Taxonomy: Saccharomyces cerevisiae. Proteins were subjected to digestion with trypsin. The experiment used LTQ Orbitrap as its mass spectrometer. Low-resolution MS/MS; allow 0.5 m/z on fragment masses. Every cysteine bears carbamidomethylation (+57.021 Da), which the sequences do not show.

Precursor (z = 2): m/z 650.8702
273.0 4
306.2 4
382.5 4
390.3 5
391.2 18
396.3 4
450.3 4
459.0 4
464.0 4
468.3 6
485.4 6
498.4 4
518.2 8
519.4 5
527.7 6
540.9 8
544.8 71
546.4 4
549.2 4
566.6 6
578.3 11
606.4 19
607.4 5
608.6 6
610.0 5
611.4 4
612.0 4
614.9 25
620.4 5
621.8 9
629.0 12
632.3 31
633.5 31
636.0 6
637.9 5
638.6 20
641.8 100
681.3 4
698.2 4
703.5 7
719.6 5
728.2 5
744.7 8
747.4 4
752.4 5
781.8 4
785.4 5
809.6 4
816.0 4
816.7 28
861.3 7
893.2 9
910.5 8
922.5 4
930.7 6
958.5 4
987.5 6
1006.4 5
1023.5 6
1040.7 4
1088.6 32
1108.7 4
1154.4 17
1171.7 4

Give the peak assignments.
m/z 391.2: y_3
m/z 620.4: y_5
m/z 719.6: y_6
m/z 987.5: y_9
m/z 1088.6: y_10
m/z 544.8: y_10++
m/z 485.4: b_5
m/z 910.5: b_9
m/z 468.3: b_5-NH3
m/z 641.8: precursor-H2O++

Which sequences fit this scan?
IVTGNPVTQIMK 99%

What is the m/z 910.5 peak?
m/z 910.5 corresponds to b_9, i.e. the first 9 residues (IVTGNPVTQ), charge 1+.

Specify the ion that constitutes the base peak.
m/z 641.8 is precursor-H2O++: the whole peptide after loss of water.

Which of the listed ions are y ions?
y3, y5, y6, y9 and y10.